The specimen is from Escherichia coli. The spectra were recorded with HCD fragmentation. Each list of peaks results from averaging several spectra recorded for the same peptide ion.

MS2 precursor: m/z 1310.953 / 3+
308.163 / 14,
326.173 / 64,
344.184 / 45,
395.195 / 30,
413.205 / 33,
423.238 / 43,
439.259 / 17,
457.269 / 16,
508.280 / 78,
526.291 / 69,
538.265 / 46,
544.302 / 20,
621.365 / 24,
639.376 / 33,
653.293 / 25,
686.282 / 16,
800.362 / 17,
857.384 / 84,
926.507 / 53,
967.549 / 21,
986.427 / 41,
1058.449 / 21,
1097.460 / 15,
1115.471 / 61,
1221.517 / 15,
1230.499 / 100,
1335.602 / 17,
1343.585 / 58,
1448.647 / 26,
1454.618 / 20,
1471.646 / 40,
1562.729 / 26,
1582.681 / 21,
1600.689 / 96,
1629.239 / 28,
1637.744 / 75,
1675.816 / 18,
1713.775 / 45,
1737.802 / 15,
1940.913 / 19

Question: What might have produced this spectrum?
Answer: ETILSLPGSEWEKEDYLNLIEQLDEEGFDDFTR (prob. 0.99)

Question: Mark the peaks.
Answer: 326.173 b3-H2O | 344.184 b3 | 423.238 y3 | 439.259 b4-H2O | 457.269 b4 | 526.291 b5-H2O | 538.265 y4 | 544.302 b5 | 639.376 b6-H2O | 653.293 y5 | 686.282 int. PGSEWE | 800.362 y6 | 857.384 y7 | 986.427 y8 | 1097.460 y9-H2O | 1115.471 y9 | 1230.499 y10 | 1343.585 y11 | 1454.618 y12-NH3 | 1471.646 y12 | 1582.681 y13-H2O | 1600.689 y13 | 1629.239 y27-NH3++ | 1637.744 y27++ | 1713.775 y14 | 1737.802 y29++ | 1940.913 y16

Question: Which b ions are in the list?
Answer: b3, b4 and b5.